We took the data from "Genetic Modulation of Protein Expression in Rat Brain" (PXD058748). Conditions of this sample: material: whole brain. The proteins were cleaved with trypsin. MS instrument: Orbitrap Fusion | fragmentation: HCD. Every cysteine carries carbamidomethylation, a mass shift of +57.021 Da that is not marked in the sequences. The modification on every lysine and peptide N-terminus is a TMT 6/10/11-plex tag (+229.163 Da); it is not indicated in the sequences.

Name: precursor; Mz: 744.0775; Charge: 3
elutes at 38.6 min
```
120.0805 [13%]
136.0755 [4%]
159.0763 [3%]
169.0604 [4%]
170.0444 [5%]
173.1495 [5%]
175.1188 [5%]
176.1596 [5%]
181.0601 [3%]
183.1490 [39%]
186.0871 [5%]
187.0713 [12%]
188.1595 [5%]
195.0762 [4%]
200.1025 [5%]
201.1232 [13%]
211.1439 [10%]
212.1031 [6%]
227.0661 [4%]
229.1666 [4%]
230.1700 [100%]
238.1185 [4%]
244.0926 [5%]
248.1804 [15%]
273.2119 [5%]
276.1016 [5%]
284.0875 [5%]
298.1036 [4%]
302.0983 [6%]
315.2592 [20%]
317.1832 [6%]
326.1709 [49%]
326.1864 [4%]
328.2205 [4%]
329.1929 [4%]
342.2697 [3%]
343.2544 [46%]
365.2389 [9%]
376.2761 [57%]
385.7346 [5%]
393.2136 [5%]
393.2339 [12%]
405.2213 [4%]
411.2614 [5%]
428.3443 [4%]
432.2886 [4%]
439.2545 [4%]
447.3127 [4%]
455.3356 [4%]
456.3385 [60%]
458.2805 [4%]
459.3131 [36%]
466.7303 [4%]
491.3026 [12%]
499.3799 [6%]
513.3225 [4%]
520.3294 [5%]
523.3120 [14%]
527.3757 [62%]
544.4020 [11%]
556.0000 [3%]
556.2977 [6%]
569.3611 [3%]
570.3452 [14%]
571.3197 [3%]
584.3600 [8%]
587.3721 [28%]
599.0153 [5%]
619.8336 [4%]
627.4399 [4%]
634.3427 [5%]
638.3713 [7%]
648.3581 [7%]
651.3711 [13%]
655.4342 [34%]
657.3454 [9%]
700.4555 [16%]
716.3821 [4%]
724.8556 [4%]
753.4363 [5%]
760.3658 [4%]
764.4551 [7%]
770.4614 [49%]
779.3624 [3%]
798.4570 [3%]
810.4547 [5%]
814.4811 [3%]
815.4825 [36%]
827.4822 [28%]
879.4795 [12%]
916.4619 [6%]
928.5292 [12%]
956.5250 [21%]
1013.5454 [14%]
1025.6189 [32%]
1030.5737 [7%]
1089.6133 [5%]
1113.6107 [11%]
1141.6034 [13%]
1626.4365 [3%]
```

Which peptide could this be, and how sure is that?
1) ILAQDGEGQPIDIQM(+15.99)K (high)

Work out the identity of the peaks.
intact tag 230.1700, b(3) 527.3757, b(2) 456.3385, y(1) 376.2761, b(5) 770.4614, int PID 326.1709, b(1) 343.2544, y(2)-CH4SO 459.3131, y(5)-CH4SO 815.4825, b(4) 655.4342, y(7)-CH4SO 1025.6189, b(6) 827.4822, y(3)-CH4SO 587.3721, b(7) 956.5250, a(1) 315.2592, y(4)-CH4SO 700.4555, y(2) 523.3120, b(8) 1013.5454, b(9) 1141.6034, y(3) 651.3711, y(5) 879.4795, a(7) 928.5292, a(9) 1113.6107, y(4) 764.4551, int DGE 302.0983, a(3) 499.3799, int GEG 244.0926, y(3)-NH3 634.3427, b(5)-NH3 753.4363, y(7) 1089.6133, b(6)-NH3 810.4547, int DGE-H2O 284.0875, a(4) 627.4399, int PIDI 439.2545, y(3)++ 326.1864, a(2) 428.3443

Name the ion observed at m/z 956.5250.
The peak at m/z 956.5250 belongs to b(7), i.e. the first 7 residues (ILAQDGE), charge 1+.

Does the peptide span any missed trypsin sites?
Zero.

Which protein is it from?
Filamin B (Flnb, A0A0G2JXT8), residues 682 to 697.

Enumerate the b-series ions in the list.
b1, b2, b3, b4, b5, b6, b7, b8 and b9.